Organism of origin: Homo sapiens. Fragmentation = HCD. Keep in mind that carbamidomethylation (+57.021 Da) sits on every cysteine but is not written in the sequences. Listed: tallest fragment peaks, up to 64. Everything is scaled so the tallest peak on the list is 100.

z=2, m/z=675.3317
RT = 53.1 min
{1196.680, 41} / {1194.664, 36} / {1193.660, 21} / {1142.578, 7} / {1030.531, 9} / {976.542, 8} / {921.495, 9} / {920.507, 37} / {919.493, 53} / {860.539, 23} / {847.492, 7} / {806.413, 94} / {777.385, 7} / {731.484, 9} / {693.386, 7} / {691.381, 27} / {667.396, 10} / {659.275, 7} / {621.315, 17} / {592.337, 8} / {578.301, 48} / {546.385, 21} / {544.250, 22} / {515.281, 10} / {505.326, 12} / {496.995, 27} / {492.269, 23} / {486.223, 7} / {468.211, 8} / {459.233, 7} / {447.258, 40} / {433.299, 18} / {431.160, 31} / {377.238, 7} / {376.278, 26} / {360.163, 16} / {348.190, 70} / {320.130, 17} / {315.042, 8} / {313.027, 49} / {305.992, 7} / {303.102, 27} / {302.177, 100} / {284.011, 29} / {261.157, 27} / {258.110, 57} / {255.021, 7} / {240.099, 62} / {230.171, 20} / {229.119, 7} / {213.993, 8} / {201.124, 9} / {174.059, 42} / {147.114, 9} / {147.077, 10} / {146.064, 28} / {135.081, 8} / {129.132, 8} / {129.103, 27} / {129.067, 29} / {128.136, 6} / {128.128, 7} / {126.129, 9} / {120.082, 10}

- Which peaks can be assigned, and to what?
  147.114 y1 +K
261.157 y2 +N
348.190 y3 +S
447.258 y4 +V
578.301 y5 +M
691.381 y6 +I
806.413 y7 +D
919.493 y8 +I
174.059 b1 +(ac)-M
303.102 b2 +E
431.160 b3 +Q
544.250 b4 +I
659.275 b5 +D
129.103 y1-H2O
1030.531 y9-NH3
515.281 y9-H2O²⁺
146.064 a1
360.163 DIM internal
459.233 DIMV internal
486.223 EQID internal

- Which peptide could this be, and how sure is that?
  #1 (ac)-MEQIDIMVSNK, 0.99

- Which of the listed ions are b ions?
  b1, b2, b3, b4 and b5.

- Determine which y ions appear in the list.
  y1, y2, y3, y4, y5, y6, y7 and y8.

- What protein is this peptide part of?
  Deuterosome assembly protein 1 (DEUP1, Q05D60), residues 22 to 32.